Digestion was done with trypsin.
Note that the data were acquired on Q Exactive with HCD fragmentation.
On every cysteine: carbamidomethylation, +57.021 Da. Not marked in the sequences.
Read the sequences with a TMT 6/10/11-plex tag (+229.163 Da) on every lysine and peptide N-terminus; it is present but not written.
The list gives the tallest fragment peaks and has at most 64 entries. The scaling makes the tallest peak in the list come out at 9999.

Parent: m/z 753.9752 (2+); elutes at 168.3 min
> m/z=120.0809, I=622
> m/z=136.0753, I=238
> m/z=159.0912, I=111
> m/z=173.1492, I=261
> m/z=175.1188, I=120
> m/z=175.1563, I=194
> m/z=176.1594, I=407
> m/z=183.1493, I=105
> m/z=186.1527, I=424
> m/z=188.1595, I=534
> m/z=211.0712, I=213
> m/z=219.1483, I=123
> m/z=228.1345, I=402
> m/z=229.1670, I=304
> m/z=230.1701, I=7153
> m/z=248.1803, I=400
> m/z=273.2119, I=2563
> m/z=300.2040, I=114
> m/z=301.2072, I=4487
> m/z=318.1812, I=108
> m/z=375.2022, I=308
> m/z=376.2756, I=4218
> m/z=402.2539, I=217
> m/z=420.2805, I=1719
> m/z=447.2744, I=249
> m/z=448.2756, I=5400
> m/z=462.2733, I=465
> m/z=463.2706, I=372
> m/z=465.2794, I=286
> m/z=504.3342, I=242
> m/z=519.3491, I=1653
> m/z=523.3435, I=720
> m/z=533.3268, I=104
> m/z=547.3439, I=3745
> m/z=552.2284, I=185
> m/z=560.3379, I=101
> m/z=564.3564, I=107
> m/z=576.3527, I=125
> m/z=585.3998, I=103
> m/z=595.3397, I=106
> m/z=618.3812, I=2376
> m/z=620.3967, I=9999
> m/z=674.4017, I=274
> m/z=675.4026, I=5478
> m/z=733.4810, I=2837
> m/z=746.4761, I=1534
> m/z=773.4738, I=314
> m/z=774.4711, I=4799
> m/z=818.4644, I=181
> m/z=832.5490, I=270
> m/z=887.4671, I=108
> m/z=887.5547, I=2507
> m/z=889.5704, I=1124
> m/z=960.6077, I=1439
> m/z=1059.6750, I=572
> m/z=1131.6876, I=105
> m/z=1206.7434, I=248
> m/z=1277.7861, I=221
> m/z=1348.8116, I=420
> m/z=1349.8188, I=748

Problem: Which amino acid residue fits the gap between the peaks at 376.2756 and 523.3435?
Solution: The gap amounts to 147.0679; the matching residue is phenylalanine (F) at residue mass 147.0684.

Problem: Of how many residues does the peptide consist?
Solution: It has 10 residues.

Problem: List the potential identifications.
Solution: AFVAGVLPFK - confident

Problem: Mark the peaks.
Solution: 620.3967 is y3 | 230.1701 is cleaved tag | 675.4026 is b5 | 448.2756 is b2 | 774.4711 is b6 | 301.2072 is b1 | 376.2756 is y1 | 547.3439 is b3 | 733.4810 is y4 | 273.2119 is a1 | 887.5547 is b7 | 618.3812 is b4 | 420.2805 is a2 | 519.3491 is a3 | 746.4761 is a6 | 960.6077 is y7 | 889.5704 is y6 | 523.3435 is y2 | 120.0809 is immonium F | 1059.6750 is y8 | 228.1345 is VAG internal | 375.2022 is FVAG internal | 832.5490 is y5 | 1206.7434 is y9 | 318.1812 is FVA internal

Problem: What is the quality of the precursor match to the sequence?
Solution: m/z calculated: 753.9761. Resulting error: -1.1 ppm.

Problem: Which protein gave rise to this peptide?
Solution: RNA 3'-terminal phosphate cyclase (RTCA, O00442), residues 196 to 205.

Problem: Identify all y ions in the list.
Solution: y1, y2, y3, y4, y5, y6, y7, y8 and y9.